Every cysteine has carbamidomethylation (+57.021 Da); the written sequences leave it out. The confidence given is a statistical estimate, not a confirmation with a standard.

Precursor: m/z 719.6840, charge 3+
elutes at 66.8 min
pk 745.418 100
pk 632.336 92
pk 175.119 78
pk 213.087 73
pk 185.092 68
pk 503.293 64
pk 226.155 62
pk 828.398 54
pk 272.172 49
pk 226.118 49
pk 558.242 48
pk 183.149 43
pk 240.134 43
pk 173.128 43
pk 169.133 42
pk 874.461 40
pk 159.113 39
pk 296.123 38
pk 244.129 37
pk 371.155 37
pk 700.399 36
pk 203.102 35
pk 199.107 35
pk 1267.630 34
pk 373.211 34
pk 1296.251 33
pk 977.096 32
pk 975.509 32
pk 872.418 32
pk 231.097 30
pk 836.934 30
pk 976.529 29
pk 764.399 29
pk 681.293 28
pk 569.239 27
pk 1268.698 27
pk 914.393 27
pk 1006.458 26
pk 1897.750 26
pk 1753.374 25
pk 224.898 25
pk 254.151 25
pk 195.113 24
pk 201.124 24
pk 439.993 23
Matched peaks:
m/z 503.293: y4
m/z 632.336: y5 +E
m/z 745.418: y6 +L
m/z 373.211: y6++
m/z 874.461: y7 +E
m/z 975.509: y8 +T
m/z 828.398: y13++
m/z 231.097: b2 +ET
m/z 213.087: b2-H2O
m/z 371.155: b4-H2O
m/z 872.418: b8-H2O
m/z 203.102: a2
Matches:
1. ETSAIKEMYETELEEARK, 90%
Molecular formula: C91H149N23O35S
Error: -0.3 ppm
Backbone bonds with an ion: 7 of 17
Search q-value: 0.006

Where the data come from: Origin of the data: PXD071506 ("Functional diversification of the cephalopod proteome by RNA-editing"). Species listed for the study: Homo sapiens and Doryteuthis pealeii. The proteins had been digested by trypsin. Tandem mass spectra were obtained on Orbitrap Exploris 480 by means of HCD fragmentation.